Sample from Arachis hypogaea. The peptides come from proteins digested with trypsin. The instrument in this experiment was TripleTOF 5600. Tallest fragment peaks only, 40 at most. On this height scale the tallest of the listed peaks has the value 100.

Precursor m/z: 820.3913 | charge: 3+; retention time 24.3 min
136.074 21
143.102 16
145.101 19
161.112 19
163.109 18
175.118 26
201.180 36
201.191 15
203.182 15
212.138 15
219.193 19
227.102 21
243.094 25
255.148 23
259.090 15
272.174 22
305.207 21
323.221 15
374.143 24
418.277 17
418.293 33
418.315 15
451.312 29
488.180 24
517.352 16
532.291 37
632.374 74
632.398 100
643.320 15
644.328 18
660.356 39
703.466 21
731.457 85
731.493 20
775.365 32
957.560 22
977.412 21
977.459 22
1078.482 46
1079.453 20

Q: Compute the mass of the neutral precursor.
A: 2458.152 Da, where the mass equals 3 times (m/z − 1.00728).

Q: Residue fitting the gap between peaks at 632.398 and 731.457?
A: Taking the difference yields 99.059, in agreement with valine (V), residue mass 99.068.

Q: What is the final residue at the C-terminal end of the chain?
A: R, that is, arginine.

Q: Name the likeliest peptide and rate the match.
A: (+304.21)-LVDVPEM(+15.99)NYTSDDQPYPR, probability 0.99

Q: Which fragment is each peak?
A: 136.074 imm(Y) | 175.118 y1 | 227.102 int PE | 255.148 y2-NH3 | 272.174 y2 | 418.293 b1 | 488.180 int PEM(+15.99)N | 532.291 y4 | 632.398 b3 | 643.320 y5-NH3 | 660.356 y5 | 703.466 a4 | 731.457 b4 | 775.365 y6 | 957.560 b6 | 1078.482 y9

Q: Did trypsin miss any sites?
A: None present.

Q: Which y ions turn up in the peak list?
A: y1, y2, y4, y5, y6 and y9.

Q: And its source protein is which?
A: Long-chain-fatty-acid--CoA ligase (Ahy_B05g078614, A0A444Z7I1), residues 476 to 493; number of other genes with the same peptide: 2.